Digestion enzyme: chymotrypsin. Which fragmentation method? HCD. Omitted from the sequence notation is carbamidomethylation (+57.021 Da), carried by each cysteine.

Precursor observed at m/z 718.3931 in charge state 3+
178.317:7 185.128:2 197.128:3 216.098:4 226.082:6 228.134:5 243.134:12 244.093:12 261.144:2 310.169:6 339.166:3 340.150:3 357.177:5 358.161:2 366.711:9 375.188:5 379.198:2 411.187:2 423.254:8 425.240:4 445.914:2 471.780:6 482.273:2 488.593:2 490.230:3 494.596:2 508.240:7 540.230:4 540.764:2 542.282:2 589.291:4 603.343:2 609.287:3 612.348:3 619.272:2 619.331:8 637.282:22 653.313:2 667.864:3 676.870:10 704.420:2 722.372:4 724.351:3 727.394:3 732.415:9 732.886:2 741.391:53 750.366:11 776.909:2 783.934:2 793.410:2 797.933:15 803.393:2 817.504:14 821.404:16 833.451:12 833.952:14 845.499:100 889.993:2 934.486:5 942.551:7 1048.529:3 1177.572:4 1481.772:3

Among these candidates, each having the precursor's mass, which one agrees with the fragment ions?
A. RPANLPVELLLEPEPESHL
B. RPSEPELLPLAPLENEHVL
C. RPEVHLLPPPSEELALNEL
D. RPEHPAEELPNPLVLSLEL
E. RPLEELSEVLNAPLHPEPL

C. Number of matched b and y ions: 0 for A, 0 for B, 18 for C, 1 for D and 0 for E.

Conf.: confident
Fragment matches: 845.499 [b7]; 741.391 [b13^2+]; 637.282 [internal PPPSEE]; 797.933 [b14^2+]; 817.504 [a7]; 833.952 [b15^2+ isotope]; 833.451 [b15^2+]; 244.093 [internal NE]; 243.134 [y2-H2O]; 676.870 [b12^2+]; 732.415 [b6]; 366.711 [b6^2+]; 619.331 [b5]; 423.254 [b7^2+]; 942.551 [b8]; 508.240 [internal PPPSE]; 310.169 [b5^2+]; 226.082 [internal NE-H2O]; 471.780 [b8^2+]; 357.177 [y3-H2O]; 375.188 [y3]; 228.134 [internal LN]; 540.230 [internal PPSEE]; 216.098 [internal NE-CO]; 667.864 [b12-H2O^2+]; 1481.772 [b13]; 612.348 [b11^2+]; 411.187 [internal PPSE]; 542.282 [y5-NH3]; 379.198 [internal PPPS]; 185.128 [internal LA]; 889.993 [b16^2+]; 482.273 [b4]; 653.313 [internal PPSEEL]; 261.144 [y2]; 704.420 [a6]; 358.161 [y3-NH3]; 603.343 [b11-H2O^2+]